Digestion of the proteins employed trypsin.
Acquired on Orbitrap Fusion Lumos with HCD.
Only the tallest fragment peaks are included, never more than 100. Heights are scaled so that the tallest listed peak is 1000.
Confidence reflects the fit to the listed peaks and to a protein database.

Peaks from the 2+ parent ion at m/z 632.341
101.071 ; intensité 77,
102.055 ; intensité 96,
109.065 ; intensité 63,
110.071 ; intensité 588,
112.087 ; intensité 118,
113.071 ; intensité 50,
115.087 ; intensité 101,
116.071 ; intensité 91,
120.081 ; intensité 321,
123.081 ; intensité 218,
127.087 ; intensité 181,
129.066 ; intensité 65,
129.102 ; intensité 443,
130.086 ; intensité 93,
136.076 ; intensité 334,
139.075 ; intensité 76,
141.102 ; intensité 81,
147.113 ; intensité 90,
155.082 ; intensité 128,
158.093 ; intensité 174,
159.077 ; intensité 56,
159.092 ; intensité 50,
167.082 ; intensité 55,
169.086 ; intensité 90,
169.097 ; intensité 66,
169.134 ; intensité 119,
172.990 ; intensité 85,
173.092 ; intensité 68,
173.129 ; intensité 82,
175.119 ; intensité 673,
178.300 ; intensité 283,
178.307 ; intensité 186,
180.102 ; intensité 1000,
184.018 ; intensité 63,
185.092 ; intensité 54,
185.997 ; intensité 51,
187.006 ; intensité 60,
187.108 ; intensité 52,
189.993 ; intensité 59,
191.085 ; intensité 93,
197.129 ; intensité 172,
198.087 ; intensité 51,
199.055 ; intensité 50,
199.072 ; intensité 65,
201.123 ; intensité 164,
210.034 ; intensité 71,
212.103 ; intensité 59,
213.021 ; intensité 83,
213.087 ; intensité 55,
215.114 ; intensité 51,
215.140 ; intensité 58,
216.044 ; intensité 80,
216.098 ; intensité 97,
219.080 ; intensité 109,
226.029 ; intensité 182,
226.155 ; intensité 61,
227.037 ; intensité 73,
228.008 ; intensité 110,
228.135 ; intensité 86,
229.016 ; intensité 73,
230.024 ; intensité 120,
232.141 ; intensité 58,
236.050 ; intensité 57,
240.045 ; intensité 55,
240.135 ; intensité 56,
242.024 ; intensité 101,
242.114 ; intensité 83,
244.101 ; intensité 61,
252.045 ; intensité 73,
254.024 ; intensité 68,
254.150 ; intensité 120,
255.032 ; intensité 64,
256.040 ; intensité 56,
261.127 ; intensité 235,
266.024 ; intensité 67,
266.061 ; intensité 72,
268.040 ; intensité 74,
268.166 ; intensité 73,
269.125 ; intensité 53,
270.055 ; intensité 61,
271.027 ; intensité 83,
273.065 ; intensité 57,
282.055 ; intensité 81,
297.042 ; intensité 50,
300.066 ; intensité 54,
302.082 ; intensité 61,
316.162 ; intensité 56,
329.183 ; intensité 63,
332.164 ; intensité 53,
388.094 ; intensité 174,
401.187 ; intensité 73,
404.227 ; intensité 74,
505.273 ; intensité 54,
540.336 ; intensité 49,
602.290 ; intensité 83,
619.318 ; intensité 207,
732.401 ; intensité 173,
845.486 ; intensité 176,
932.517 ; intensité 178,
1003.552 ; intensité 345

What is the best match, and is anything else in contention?
#1 LM[Oxidation]ASIINTATGR | 99%

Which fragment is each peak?
175.119 (y1), 232.141 (y2), 404.227 (y4), 505.273 (y5), 619.318 (y6), 732.401 (y7), 845.486 (y8), 932.517 (y9), 1003.552 (y10), 261.127 (b2), 332.164 (b3), 158.093 (y1-17), 215.114 (y2-17), 316.162 (y3-17), 602.290 (y6-17), 197.129 (b2-64), 268.166 (b3-64), 401.187 (b4-18), 329.183 (int(INT)), 112.087 (immonium R-17)

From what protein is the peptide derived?
3-hydroxyisobutyrate dehydrogenase (O3P69_001143, A0AAW0UT38), residues 237 to 248.